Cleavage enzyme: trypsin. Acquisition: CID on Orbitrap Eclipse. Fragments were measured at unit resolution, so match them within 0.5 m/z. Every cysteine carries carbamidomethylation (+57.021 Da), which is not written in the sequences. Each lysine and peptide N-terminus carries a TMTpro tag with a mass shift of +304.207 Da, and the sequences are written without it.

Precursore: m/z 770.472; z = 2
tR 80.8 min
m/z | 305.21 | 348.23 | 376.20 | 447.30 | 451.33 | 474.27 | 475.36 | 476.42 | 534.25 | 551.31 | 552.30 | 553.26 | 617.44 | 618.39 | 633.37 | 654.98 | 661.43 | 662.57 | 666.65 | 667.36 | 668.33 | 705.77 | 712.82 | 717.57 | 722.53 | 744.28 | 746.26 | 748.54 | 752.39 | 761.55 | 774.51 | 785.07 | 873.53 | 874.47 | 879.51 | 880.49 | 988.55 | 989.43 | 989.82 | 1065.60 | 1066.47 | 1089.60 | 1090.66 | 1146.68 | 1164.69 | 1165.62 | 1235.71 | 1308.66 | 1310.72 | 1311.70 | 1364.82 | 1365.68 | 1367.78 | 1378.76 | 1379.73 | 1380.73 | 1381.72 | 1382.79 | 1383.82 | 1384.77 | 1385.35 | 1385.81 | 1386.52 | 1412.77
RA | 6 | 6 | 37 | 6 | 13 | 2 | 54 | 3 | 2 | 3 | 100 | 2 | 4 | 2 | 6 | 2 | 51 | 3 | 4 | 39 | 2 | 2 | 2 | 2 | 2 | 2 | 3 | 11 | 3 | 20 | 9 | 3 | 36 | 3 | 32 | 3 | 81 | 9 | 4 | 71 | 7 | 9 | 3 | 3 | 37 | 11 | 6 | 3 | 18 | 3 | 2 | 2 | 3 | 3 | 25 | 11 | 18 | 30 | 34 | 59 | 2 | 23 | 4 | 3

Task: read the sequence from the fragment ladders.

Converting the precursor at m/z 770.472 (2+) to neutral mass gives 1538.929 Da.

y ladder from the C-terminus, baseline water + proton = 19.018:
y1 451.33: +432.31 = K(+304.21)
y2 552.30: +100.97 = T
y3 667.36: +115.06 = D
y5 879.51: +212.15 = maybe D + P, or L/I + V; order not shown
y6 1065.60: +186.09 = W
y7 1164.69: +99.09 = V
Last y -> MH+ (whole peptide): 375.25 = A with the terminal +304.21

b series, read from the N-terminus, beginning at a proton (1.007):
b1 376.20: +375.19 = A with the terminal +304.21
b2 475.36: +99.16 = V
b3 661.43: +186.07 = W
b4 774.51: +113.08 = L/I
b5 873.53: +99.02 = V
b6 988.55: +115.02 = D
b7 1089.60: +101.05 = T
Delta mass, final b ion to full peptide (MH+ minus water): 432.33 = K(+304.21)

AVWIVDTK, calculated mass 1538.932 Da, is the peptide that was matched. The steps do not tell L from I, so the letters chosen there are not shown by the ladders.

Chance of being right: 99%
What each peak is:
ion	m/z
y1	451.33
y2	552.30
y3	667.36
y5	879.51
y6	1065.60
y7	1164.69
b1	376.20
b2	475.36
b3	661.43
b4	774.51
b5	873.53
b6	988.55
b7	1089.60
y2-H2O	534.25
y7-H2O	1146.68
a1	348.23
a2	447.30
a3	633.37
precursor-H2O++	761.55
b2 M+1	476.42
y2 M+1	553.26
b3 M+1	662.57
y3 M+1	668.33
b5 M+1	874.47
y5 M+1	880.49
b6 M+1	989.43
y6 M+1	1066.47
b7 M+1	1090.66
y7 M+1	1165.62